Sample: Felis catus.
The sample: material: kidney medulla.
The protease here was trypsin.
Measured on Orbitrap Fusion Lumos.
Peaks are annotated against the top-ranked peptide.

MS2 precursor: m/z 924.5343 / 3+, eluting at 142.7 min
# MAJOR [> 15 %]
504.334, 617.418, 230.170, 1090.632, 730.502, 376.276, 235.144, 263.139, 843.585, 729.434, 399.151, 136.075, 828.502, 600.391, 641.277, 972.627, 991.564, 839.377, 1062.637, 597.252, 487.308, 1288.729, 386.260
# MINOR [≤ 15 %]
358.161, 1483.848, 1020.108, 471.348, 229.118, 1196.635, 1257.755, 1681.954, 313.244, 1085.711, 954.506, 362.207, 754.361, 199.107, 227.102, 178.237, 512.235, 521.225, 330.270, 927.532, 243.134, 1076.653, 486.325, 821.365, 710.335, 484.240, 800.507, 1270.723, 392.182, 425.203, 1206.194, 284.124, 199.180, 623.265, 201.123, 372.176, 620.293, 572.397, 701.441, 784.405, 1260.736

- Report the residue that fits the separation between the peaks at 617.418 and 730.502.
  A residue mass of 113.084, that of leucine or isoleucine (L/I), matches the observed gap of 113.084.

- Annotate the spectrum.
  * 376.276 = y1+
* 504.334 = y2+
* 617.418 = y3+
* 730.502 = y4+
* 843.585 = y5+
* 972.627 = y6+
* 1085.711 = y7+
* 1257.755 = y9+
* 1483.848 = y11+
* 1681.954 = y13+
* 1020.108 = y14++
* 1076.653 = y15++
* 263.139 = b2+
* 362.207 = b3+
* 620.293 = b5+
* 1090.632 = b7+
* 1288.729 = b9+
* 486.325 = y2-H2O+
* 487.308 = y2-NH3+
* 600.391 = y3-NH3+
* 1270.723 = b9-H2O+
* 235.144 = a2+
* 1062.637 = a7+
* 1260.736 = a9+
* 199.107 = internal PT
* 201.123 = internal VE-CO
* 227.102 = internal PE
* 229.118 = internal VE
* 243.134 = internal EL
* 284.124 = internal PEG
* 358.161 = internal VEE
* 372.176 = internal EEL
* 392.182 = internal YVE
* 399.151 = internal PEGD
* 425.203 = internal PTPE
* 471.348 = internal LK[TMT6plex]
* 512.235 = internal PEGDL
* 521.225 = internal YVEE
* 597.252 = internal PTPEGD
* 641.277 = internal PEGDLE
* 729.434 = internal EELK[TMT6plex]
* 136.075 = Imm-Y
* 230.170 = cleaved tag

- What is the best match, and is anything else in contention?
  VYVEELK[TMT6plex]PTPEGDLEILLQK[TMT6plex] - 0.99

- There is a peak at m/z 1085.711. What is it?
  The peak at m/z 1085.711 is assigned to y7+, which represents the last 7 residues (LEILLQK), charge 1+.

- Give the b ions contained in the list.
  b2, b3, b5, b7 and b9.

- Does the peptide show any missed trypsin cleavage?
  Missed cleavages: none.

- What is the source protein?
  Beta-lactoglobulin (LGB, P02754, Bos taurus), residues 57 to 76.